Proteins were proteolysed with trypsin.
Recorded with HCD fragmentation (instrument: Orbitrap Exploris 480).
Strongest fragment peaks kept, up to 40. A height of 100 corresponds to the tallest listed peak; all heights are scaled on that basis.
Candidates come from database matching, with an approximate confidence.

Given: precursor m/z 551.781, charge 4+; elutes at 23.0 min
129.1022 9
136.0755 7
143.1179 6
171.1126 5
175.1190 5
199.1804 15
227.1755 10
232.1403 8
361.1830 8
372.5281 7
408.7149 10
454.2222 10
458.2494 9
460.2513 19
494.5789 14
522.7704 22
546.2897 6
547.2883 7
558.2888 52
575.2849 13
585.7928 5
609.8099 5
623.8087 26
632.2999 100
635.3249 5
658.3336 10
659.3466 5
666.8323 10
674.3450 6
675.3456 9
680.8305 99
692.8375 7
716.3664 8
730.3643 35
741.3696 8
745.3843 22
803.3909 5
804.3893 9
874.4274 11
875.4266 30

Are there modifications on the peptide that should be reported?
Nope.

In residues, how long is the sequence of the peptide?
Number of residues: 20.

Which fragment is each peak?
int IG-CO (143.1179) | int IG (171.1126) | y1 (175.1190) | y2 (232.1403) | y3 (361.1830) | b10+++ (372.5281) | b7++ (408.7149) | b12+++ (454.2222) | b8++ (458.2494) | y4 (460.2513) | b9++ (522.7704) | b10++ (558.2888) | b11++ (623.8087) | y6 (632.2999) | b12++ (680.8305) | b13++ (730.3643) | y7 (745.3843)

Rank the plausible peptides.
{"HRVNATHVEAMNVIGDVEGR": 0.99}

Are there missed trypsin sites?
The sequence shows 1: after R2.